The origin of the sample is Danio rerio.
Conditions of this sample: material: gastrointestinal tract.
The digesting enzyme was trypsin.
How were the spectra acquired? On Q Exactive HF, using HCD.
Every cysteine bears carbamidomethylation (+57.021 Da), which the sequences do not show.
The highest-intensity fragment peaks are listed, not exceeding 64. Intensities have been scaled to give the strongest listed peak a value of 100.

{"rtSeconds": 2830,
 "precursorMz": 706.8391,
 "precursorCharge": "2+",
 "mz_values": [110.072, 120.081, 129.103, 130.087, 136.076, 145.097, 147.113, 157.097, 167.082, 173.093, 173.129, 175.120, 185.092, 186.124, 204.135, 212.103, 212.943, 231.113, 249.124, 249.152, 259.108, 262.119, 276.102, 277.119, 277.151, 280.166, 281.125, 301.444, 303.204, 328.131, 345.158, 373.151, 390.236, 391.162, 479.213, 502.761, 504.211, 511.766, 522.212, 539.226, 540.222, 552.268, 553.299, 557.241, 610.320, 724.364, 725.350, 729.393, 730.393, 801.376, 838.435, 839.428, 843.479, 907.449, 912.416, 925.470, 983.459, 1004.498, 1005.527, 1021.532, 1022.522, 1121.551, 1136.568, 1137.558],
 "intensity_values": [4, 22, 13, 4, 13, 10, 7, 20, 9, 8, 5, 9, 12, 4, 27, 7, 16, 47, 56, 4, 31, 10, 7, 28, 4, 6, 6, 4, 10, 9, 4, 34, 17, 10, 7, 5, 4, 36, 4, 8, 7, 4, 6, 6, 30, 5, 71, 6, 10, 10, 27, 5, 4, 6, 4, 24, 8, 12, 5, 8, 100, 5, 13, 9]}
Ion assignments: 147.113 is y1, 204.135 is y2, 303.204 is y3, 390.236 is y4, 553.299 is y5, 610.320 is y6, 725.350 is y7, 838.435 is y8, 925.470 is y9, 1022.522 is y10, 511.766 is y10++, 1136.568 is y11, 277.119 is b2, 391.162 is b3, 129.103 is y1-H2O, 130.087 is y1-NH3, 186.124 is y2-H2O, 907.449 is y9-H2O, 1004.498 is y10-H2O, 502.761 is y10-H2O++, 259.108 is b2-H2O, 373.151 is b3-H2O, 557.241 is b5-H2O, 249.124 is a2, 157.097 is internal-VG, 167.082 is internal-PS-H2O, 185.092 is internal-PS, 212.103 is internal-NP, 262.119 is internal-FN, 120.081 is imm. F, 136.076 is imm. Y
Top hit: EFNPSIN[Deamidated]GYSVGK
Reliability: almost certain
Mods: deamidation on N7
Molecular formula: C63H93N15O22
Theoretical neutral mass: 1411.6620 Da
Precursor mass error: +1.2 ppm
Explained intensity: 72%
Protein: Phospholipase B1, membrane-associated isoform X1 (plb1, A0AC58HRP9)
Residues the ladder does not order: E1-F2